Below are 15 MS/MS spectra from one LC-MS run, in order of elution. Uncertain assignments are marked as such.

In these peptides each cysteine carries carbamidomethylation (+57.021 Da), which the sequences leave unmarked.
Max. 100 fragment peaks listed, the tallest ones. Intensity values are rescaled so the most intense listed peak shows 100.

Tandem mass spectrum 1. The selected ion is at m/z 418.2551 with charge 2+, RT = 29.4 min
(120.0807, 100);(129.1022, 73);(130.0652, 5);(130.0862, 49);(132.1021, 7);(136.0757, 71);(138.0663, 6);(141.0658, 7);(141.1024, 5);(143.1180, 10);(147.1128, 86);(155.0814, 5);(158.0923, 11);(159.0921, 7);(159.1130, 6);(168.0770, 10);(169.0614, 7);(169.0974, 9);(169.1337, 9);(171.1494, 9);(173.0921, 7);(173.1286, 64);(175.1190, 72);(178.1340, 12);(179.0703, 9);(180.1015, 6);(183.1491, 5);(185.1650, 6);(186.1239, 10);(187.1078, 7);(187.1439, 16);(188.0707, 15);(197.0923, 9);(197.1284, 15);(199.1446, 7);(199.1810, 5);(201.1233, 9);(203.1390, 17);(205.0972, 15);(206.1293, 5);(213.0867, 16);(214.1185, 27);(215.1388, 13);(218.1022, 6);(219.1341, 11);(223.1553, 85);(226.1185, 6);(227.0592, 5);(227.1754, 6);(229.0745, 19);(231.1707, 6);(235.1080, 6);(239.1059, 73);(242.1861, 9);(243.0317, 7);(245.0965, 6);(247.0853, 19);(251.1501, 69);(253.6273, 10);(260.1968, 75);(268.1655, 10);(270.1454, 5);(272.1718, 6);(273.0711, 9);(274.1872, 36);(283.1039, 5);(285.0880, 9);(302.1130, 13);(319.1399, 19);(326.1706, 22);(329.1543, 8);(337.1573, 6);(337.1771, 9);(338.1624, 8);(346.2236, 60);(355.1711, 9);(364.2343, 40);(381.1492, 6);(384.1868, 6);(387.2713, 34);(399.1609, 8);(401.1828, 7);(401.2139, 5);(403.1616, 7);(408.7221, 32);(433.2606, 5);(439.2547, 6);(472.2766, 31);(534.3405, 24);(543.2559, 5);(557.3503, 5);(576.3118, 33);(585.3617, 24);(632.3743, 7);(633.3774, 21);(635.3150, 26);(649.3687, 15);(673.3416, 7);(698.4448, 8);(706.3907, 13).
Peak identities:
147.1128	y1 +K
260.1968	y2 +L
472.2766	y4 +PD
585.3617	y5 +L
698.4448	y6 +I
251.1501	b2 +HI
364.2343	b3 +L
576.3118	b5 +PD
129.1022	y1-H2O
130.0862	y1-NH3
242.1861	y2-H2O
346.2236	b3-H2O
223.1553	a2
326.1706	int(LPD)
439.2547	int(ILPD)
Candidate sequences:
#1 HILPDLK 0.95

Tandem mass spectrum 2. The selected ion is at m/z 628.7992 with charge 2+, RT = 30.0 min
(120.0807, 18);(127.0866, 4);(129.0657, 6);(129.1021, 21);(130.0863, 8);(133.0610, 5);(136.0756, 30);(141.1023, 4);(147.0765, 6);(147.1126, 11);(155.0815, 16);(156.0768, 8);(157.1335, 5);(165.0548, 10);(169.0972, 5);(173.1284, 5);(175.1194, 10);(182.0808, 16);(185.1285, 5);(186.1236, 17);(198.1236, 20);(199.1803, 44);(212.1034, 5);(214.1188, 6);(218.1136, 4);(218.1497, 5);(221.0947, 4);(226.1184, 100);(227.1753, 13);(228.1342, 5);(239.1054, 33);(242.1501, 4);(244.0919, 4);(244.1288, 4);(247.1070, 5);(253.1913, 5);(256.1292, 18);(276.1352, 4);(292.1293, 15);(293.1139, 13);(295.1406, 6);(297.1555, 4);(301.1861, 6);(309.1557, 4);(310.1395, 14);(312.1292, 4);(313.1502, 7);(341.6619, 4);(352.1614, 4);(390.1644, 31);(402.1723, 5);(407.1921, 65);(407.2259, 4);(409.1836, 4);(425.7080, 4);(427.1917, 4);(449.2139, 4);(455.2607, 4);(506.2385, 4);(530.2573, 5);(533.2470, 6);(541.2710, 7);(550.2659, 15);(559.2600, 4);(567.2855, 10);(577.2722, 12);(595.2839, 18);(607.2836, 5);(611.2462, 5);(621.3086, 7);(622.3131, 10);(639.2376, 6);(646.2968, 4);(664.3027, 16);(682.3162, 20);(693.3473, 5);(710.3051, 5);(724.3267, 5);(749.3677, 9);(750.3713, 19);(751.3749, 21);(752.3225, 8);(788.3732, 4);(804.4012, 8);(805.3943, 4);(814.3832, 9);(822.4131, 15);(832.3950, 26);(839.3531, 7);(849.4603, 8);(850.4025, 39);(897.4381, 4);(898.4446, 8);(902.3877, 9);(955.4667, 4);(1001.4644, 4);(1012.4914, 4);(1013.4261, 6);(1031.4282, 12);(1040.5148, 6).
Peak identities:
182.0808	y1 +Y
310.1395	y2 +Q
407.1921	y3 +P
1001.4644	y11
155.0815	b2 +PG
256.1292	b3 +T
682.3162	b9
850.4025	b11 +PA
292.1293	y2-H2O
293.1139	y2-NH3
390.1644	y3-NH3
449.2139	b6-H2O
550.2659	b7-H2O
607.2836	b8-H2O
664.3027	b9-H2O
832.3950	b11-H2O
127.0866	a2
228.1342	a3
822.4131	a11
212.1034	int(PGG)
226.1184	int(GPA)
297.1555	int(APQ)
313.1502	int(GTPG)
427.1917	int(PGGTGG)
136.0756	imm(Y)
Candidate sequences:
#1 PGTPGGTGGPAPQY 0.90

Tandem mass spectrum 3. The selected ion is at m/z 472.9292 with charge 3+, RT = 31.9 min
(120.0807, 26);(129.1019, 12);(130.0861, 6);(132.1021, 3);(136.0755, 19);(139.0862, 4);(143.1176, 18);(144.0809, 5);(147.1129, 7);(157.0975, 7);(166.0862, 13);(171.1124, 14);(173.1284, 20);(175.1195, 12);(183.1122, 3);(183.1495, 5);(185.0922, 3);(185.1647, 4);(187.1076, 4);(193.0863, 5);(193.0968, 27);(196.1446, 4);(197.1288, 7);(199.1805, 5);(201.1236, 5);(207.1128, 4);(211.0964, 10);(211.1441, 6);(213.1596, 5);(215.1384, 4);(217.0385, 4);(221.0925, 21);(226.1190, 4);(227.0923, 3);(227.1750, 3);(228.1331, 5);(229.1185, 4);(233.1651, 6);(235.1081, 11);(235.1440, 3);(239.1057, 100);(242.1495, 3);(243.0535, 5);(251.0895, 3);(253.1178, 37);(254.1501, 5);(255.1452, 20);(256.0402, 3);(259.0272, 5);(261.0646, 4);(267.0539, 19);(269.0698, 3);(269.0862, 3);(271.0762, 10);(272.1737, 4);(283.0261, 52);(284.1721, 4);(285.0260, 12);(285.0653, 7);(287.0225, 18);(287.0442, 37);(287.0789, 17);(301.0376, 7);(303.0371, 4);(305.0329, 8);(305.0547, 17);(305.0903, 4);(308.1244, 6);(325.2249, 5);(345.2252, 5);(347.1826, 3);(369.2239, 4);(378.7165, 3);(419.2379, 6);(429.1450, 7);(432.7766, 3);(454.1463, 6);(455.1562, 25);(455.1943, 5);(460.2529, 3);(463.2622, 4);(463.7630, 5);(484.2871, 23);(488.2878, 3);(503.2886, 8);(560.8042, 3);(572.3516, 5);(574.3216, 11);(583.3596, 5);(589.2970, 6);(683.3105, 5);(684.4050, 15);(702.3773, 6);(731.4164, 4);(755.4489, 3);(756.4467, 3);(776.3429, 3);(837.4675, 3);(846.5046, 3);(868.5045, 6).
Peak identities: no assignments
Candidate sequences: not identified

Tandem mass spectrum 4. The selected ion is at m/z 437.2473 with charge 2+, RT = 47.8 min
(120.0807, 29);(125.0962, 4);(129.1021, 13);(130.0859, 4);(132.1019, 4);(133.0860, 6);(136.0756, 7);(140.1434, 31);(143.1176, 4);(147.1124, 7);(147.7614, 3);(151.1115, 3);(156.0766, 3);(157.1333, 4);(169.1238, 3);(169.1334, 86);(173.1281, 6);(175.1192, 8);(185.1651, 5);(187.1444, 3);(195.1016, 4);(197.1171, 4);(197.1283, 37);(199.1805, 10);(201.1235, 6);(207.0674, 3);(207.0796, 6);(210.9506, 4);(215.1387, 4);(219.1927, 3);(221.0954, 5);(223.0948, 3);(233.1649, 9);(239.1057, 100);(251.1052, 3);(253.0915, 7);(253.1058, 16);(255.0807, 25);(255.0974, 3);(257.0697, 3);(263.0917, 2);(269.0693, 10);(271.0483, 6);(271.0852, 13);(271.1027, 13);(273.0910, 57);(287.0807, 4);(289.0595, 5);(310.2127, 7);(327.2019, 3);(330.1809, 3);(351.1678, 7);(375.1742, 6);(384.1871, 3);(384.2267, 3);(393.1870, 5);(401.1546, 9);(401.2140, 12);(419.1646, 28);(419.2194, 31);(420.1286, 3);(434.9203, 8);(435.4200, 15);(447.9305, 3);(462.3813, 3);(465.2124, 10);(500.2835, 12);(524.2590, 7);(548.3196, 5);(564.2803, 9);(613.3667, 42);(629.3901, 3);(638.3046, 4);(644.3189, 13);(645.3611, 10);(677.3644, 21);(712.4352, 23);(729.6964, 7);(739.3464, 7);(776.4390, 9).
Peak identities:
147.1124	y1 +K
351.1678	y3 +GM[+15.9949]
465.2124	y4 +N
564.2803	y5 +V
677.3644	y6 +L
776.4390	y7 +V
197.1283	b2 +PV
310.2127	b3 +L
129.1021	y1-H2O
130.0859	y1-NH3
401.2140	y4-CH4SO
500.2835	y5-CH4SO
613.3667	y6-CH4SO
712.4352	y7-CH4SO
169.1334	a2
327.2019	int(LVN)
384.2267	int(LVNG)
Candidate sequences:
#1 PVLVNGM[+15.9949]K 0.90

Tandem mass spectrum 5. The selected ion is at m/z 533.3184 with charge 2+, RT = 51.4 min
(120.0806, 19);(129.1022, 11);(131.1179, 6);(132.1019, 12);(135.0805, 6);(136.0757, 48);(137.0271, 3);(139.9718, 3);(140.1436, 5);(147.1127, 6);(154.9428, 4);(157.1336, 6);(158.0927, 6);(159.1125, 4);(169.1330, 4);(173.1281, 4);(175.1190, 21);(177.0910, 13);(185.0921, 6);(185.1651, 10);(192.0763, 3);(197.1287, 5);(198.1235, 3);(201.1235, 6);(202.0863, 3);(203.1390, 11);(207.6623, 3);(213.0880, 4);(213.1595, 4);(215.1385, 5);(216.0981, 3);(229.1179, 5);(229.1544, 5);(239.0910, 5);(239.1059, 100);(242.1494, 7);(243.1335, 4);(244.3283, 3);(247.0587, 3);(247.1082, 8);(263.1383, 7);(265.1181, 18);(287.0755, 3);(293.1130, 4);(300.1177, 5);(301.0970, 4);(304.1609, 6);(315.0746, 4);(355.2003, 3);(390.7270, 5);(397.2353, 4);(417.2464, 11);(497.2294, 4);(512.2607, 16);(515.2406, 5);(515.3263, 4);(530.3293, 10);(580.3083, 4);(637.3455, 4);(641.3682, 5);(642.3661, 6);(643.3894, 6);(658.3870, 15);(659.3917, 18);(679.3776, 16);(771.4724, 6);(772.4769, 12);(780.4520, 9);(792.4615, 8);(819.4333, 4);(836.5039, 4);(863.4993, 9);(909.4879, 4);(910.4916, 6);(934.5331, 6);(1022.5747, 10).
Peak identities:
132.1019	y1 +L
203.1390	y2 +A
355.2003	b3 +KPE
580.3083	b5 +PQ
679.3776	b6 +V
792.4615	b7 +L
863.4993	b8 +A
934.5331	b9 +A
Candidate sequences:
#1 KPEPQVLAAL 0.85

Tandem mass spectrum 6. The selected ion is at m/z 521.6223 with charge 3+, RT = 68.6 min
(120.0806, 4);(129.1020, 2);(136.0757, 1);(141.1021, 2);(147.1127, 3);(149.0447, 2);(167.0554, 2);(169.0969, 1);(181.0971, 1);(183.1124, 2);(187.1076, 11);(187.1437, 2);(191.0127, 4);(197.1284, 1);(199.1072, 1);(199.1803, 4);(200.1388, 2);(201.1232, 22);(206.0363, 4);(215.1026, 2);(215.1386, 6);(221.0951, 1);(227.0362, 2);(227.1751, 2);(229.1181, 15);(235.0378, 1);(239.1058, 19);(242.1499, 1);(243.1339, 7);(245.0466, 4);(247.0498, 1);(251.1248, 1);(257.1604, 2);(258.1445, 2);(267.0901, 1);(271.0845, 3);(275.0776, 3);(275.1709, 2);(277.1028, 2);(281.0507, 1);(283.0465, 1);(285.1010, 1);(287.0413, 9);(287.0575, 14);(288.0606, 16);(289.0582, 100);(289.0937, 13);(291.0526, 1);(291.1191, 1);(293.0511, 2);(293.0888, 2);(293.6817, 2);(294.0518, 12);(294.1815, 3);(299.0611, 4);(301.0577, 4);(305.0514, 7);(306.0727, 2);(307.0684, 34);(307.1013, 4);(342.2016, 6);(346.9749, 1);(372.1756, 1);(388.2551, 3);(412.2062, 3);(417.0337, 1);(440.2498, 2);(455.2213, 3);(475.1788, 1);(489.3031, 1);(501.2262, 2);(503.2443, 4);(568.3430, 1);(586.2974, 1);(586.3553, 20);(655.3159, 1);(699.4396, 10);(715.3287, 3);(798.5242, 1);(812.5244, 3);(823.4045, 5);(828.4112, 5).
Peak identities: no assignments
Candidate sequences: no peptide assigned

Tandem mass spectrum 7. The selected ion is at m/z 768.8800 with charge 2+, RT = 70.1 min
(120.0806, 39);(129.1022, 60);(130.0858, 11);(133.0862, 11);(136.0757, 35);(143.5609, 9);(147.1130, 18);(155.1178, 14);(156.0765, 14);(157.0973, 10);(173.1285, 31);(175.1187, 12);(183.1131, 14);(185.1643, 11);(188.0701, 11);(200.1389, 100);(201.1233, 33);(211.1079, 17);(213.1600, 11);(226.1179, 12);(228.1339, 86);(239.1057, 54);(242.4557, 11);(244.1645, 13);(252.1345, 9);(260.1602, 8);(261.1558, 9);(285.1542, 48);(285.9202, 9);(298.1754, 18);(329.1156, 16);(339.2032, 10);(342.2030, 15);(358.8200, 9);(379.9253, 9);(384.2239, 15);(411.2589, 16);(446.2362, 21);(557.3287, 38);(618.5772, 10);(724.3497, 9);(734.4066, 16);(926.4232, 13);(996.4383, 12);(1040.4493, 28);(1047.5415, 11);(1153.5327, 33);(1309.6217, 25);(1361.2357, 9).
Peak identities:
147.1130	y1 +K
261.1558	y2 +N
446.2362	y4 +AN
724.3497	y6 +FM
1040.4493	y9 +DSN
1153.5327	y10 +L
1309.6217	y12 +GV
228.1339	b2 +NL
285.1542	b3 +G
384.2239	b4 +V
129.1022	y1-H2O
130.0858	y1-NH3
211.1079	b2-NH3
200.1389	a2
157.0973	int(GV)
185.1643	int(VL-CO)
213.1600	int(VL)
120.0806	imm(F)
Candidate sequences:
#1 NLGVLDSNFMANNK 0.99

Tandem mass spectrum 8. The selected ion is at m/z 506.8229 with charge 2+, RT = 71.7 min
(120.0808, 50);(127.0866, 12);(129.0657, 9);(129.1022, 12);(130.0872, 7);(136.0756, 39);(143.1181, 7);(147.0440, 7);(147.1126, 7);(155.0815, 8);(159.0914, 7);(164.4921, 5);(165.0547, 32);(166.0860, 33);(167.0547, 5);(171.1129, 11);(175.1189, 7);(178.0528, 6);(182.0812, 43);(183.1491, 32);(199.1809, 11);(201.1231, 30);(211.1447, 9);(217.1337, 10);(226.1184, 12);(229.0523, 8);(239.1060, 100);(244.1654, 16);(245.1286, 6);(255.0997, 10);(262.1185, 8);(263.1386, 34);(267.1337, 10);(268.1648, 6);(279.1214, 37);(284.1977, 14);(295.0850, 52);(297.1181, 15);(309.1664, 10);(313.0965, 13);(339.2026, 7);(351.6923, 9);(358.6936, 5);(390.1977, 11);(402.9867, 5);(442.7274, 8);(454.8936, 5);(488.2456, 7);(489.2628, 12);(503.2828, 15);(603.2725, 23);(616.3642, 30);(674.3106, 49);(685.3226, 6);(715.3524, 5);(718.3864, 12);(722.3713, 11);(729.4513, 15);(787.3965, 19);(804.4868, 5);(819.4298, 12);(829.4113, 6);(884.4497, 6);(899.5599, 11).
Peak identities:
147.1126	y1 +K
390.1977	y3 +NE
503.2828	y4 +L
616.3642	y5 +L
729.4513	y6 +I
899.5599	y8 +GL
171.1129	b2 +LG
284.1977	b3 +L
129.1022	y1-H2O
130.0872	y1-NH3
143.1181	a2
Candidate sequences:
#1 LGLILLNEK 0.90

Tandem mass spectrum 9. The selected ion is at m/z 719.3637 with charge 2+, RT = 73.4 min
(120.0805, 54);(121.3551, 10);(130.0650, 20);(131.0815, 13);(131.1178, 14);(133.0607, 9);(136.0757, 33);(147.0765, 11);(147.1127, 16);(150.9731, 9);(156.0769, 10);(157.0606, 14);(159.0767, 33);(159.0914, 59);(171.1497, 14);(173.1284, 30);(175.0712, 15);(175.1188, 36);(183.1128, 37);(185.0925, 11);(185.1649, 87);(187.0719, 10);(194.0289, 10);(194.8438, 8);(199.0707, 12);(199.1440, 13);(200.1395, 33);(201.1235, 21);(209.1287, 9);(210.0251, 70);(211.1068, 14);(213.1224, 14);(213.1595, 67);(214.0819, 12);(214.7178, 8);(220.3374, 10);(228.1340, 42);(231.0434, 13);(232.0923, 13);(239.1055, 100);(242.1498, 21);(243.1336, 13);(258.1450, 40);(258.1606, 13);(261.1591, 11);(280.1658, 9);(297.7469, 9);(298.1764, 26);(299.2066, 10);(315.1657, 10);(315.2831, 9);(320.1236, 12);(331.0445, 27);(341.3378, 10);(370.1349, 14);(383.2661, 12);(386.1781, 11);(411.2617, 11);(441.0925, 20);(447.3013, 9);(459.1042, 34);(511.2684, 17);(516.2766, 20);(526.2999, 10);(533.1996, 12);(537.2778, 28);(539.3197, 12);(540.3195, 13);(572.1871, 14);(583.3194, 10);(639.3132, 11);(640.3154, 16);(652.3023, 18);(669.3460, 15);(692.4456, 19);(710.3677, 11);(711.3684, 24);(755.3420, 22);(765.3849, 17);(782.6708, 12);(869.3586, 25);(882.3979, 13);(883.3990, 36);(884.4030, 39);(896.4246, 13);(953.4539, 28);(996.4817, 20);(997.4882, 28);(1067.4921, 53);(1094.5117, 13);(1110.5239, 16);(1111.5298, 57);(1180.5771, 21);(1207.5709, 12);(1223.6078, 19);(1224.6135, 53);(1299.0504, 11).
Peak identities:
175.1188	y1 +R
537.2778	y4 +QSF
652.3023	y5 +D
765.3849	y6 +L
896.4246	y7 +M
953.4539	y8 +G
1067.4921	y9 +N
1180.5771	y10 +L
640.3154	y11++ +V
159.0767	b2 +SA
258.1450	b3 +V
884.4030	b9-NH3
131.0815	a2
710.3677	prec-H2O++
120.0805	imm(F)
Candidate sequences:
#1 SAVLNGMLDQSFR 0.99

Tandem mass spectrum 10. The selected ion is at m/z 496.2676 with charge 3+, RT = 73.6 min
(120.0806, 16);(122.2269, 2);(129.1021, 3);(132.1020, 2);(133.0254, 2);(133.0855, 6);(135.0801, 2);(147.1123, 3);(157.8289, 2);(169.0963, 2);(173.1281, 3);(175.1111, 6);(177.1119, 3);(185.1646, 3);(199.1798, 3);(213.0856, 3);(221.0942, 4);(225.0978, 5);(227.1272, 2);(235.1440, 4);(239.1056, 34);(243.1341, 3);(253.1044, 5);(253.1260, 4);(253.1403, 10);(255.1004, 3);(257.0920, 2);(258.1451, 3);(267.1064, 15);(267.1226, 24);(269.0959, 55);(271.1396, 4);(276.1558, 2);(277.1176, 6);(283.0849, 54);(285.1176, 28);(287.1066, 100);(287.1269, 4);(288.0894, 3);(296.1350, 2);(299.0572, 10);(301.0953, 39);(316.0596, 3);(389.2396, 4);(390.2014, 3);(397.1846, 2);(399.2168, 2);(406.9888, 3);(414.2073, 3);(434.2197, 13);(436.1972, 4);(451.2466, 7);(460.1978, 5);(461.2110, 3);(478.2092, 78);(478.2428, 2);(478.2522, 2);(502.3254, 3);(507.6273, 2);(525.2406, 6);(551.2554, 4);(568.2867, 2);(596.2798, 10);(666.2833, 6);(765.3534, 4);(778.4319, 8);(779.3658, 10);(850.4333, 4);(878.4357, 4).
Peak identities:
147.1123	y1 +K
276.1558	y2 +E
389.2396	y3 +L
502.3254	y4 +I
778.4319	y6 +FE
225.0978	b2 +SH
296.1350	b3 +A
397.1846	b4 +T
525.2406	b5 +Q
596.2798	b6 +A
129.1021	y1-H2O
258.1451	y2-H2O
568.2867	a6
120.0806	imm(F)
Candidate sequences:
#1 SHATQAIFEILEK 0.90

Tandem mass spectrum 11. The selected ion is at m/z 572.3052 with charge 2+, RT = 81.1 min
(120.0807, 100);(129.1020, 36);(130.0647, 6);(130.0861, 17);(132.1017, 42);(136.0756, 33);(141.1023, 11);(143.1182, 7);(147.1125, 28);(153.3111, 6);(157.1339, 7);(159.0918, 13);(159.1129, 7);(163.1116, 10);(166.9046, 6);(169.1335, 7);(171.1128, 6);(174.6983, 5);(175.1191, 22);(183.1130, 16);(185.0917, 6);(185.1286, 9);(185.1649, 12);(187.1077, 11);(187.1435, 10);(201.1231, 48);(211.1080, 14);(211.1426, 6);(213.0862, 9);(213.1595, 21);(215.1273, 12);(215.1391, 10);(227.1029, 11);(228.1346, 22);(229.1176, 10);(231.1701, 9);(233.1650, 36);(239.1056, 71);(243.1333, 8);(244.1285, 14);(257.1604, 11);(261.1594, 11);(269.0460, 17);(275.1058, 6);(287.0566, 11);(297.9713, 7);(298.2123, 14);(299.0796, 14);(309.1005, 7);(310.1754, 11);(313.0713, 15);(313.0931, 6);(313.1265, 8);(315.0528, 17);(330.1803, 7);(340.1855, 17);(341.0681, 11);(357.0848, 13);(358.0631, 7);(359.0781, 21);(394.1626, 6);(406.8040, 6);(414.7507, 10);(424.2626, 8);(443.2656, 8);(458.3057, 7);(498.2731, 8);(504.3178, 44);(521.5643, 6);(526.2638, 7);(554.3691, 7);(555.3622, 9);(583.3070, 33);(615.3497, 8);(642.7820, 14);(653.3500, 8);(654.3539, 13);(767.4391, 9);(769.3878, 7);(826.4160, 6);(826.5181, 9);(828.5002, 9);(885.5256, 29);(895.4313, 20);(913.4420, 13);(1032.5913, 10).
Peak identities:
132.1017	y1 +L
231.1701	y2 +V
244.1285	b2 +KD
583.3070	b5 +PEL
769.3878	b6 +W
826.4160	b7 +G
913.4420	b8 +S
213.1595	y2-H2O
227.1029	b2-NH3
895.4313	b8-H2O
159.0918	imm(W)
Candidate sequences:
#1 KDPELWGSVL 0.90

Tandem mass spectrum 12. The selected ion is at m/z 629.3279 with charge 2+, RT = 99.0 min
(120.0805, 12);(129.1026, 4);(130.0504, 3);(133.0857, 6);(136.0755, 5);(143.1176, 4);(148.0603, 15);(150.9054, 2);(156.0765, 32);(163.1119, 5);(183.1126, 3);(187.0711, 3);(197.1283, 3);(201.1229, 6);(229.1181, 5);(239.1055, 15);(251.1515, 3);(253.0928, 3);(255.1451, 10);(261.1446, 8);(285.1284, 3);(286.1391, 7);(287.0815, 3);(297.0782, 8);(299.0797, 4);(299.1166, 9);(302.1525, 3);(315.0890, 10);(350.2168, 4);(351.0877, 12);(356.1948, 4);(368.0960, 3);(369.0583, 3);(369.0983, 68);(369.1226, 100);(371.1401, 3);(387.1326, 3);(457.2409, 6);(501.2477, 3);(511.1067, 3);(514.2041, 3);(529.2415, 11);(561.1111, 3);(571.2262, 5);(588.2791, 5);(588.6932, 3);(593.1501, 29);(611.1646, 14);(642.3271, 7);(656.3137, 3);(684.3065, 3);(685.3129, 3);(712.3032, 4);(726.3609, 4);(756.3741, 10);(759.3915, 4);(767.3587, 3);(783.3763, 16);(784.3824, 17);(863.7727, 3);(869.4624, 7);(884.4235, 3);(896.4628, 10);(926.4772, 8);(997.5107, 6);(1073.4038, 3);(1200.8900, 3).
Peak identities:
148.0603	y1 +E
261.1446	y2 +L
529.2415	b4
642.3271	b5 +I
756.3741	b6 +N
869.4624	b7 +I
926.4772	b8 +G
997.5107	b9 +A
130.0504	y1-H2O
501.2477	a4
136.0755	imm(Y)
Candidate sequences:
#1 DYIHINIGALE 0.90

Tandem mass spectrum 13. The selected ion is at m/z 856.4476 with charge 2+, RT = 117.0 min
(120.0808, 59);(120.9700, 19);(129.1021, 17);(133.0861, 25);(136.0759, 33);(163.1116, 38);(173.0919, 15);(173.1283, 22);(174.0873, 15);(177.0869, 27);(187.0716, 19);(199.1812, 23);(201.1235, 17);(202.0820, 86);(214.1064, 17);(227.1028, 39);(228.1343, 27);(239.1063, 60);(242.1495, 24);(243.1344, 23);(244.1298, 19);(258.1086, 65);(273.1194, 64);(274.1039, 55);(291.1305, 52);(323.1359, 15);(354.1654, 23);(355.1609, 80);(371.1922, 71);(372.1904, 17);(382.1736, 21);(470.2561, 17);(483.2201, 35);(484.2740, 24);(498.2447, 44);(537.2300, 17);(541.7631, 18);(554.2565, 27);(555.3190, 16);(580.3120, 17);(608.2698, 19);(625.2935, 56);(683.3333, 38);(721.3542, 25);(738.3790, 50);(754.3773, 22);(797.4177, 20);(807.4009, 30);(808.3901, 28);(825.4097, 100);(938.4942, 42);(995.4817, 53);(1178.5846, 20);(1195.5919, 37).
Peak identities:
177.0869	y2 +SA
291.1305	y3 +N
201.1235	b2 +LS
683.3333	b6
754.3773	b7 +A
825.4097	b8 +A
938.4942	b9 +I
1195.5919	b11 +QE
273.1194	y3-H2O
274.1039	y3-NH3
807.4009	b8-H2O
808.3901	b8-NH3
173.1283	a2
797.4177	a8
355.1609	int(PEQ)
371.1922	int(IQE)
483.2201	int(PEQQ)
484.2740	int(IQEL)
554.2565	int(PEQQA)
625.2935	int(PEQQAA)
Candidate sequences:
#1 LSPEQQAAIQELLNSA 0.99

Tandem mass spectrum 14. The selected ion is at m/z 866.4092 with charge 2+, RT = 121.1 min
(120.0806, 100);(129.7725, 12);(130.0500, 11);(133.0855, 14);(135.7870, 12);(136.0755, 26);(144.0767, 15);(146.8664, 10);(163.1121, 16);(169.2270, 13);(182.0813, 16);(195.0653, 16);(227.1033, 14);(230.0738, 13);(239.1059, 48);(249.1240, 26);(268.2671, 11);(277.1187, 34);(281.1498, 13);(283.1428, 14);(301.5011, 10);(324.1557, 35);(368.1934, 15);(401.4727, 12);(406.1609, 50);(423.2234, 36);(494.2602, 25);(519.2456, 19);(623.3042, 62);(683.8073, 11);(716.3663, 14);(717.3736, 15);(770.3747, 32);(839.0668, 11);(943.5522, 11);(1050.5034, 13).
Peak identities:
182.0813	y1 +Y
281.1498	y2 +V
277.1187	b2 +FE
406.1609	b3 +E
519.2456	b4 +I
249.1240	a2
324.1557	int(PPE)
423.2234	int(PPEV)
494.2602	int(PPEVA)
623.3042	int(PPEVAE)
120.0806	imm(F)
136.0755	imm(Y)
Candidate sequences:
#1 FEEIYPPEVAEFVY 0.90

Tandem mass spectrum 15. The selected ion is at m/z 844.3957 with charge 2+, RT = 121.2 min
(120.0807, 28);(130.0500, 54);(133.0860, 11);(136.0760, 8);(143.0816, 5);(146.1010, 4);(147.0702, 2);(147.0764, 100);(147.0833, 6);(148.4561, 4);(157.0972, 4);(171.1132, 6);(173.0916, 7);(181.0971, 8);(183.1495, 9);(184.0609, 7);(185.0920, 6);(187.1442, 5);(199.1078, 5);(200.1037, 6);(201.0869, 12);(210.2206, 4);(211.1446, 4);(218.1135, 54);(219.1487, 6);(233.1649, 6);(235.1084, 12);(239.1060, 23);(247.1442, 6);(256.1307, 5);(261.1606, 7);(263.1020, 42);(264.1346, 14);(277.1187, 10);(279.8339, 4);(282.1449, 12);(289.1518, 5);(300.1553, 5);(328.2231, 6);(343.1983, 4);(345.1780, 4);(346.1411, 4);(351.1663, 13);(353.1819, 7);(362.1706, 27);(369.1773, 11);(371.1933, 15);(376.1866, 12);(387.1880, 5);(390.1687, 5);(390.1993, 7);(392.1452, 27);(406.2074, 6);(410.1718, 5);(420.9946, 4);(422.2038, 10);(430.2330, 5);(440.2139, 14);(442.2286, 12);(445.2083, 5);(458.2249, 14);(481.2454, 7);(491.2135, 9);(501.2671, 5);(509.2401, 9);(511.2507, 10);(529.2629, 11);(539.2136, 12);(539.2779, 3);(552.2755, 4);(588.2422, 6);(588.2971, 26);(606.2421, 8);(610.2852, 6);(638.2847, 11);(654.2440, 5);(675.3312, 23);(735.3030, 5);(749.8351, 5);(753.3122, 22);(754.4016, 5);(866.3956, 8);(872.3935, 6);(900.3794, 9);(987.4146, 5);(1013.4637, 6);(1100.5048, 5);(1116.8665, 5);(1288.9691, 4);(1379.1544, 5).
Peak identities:
147.0764	y1 +Q
218.1135	y2 +A
289.1518	y3 +A
390.1993	y4 +T
588.2971	y6 +PT
675.3312	y7 +S
263.1020	b2 +FD
362.1706	b3 +V
509.2401	b4 +F
638.2847	b5 +E
753.3122	b6 +D
900.3794	b7 +F
1013.4637	b8 +I
1100.5048	b9 +S
130.0500	y1-NH3
200.1037	y2-H2O
201.0869	y2-NH3
735.3030	b6-H2O
235.1084	a2
481.2454	a4
610.2852	a5
143.0816	int(AA)
157.0972	int(SP-CO)
171.1132	int(PT-CO)
173.0916	int(TA)
181.0971	int(PT-H2O)
185.0920	int(SP)
199.1078	int(PT)
219.1487	int(VF-CO)
233.1649	int(FI-CO)
247.1442	int(VF)
261.1606	int(FI)
277.1187	int(FE)
282.1449	int(PTT-H2O)
300.1553	int(PTT)
345.1780	int(TTAA)
371.1933	int(PTTA)
376.1866	int(VFE)
387.1880	int(SPTT)
392.1452	int(FED)
442.2286	int(PTTAA)
491.2135	int(DVFE)
539.2136	int(FEDF)
120.0807	imm(F)
Candidate sequences:
#1 FDVFEDFISPTTAAQ 0.99

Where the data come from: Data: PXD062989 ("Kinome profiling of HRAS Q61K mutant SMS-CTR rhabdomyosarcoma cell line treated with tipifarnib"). Species of origin: Homo sapiens. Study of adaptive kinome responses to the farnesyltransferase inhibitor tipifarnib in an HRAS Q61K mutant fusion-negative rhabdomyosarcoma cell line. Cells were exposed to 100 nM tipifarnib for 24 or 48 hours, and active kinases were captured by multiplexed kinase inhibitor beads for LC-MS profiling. Recorded for this sample: strain: SMS-CTR; material: rhabdomyosarcoma cell line; genotype: HRAS Q61K mutant; extract: multiplexed kinase inhibitor bead enrichment. Digestion: trypsin. Which instrument and fragmentation? Q Exactive HF and HCD.